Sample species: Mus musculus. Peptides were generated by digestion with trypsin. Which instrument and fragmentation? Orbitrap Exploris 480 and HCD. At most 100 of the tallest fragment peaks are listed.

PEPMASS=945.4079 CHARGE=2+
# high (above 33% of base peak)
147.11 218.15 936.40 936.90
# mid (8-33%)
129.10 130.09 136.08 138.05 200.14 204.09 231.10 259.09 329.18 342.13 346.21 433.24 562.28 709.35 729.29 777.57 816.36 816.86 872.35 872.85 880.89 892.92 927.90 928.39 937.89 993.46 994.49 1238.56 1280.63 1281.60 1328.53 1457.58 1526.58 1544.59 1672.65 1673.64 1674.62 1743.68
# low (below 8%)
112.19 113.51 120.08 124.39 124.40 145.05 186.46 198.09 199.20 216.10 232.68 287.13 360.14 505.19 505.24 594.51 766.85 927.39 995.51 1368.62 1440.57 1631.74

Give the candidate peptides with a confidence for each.
EETYEEDREFESQAK (99%)

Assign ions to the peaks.
120.08 immonium F | 129.10 y1-H2O | 130.09 y1-NH3 | 136.08 immonium Y | 147.11 y1 | 198.09 internal SQ-H2O | 200.14 y2-H2O | 216.10 internal SQ | 218.15 y2 | 231.10 a2 | 259.09 b2 | 287.13 internal SQA | 329.18 y3-NH3 | 342.13 b3-H2O | 346.21 y3 | 360.14 b3 | 433.24 y4 | 505.19 b4-H2O | 562.28 y5 | 709.35 y6 | 729.29 b11^2 | 816.36 y13^2 | 816.86 y13^2 M+1 | 872.35 b14^2 | 872.85 b14^2 M+1 | 880.89 y14^2 | 936.40 parent-H2O^2 | 936.90 parent-NH3^2 | 994.49 y8 | 1238.56 y10 | 1328.53 b10 | 1440.57 b11-NH3 | 1457.58 b11 | 1526.58 b12-H2O | 1544.59 b12 | 1631.74 y13 | 1672.65 b13 | 1673.64 b13 M+1 | 1743.68 b14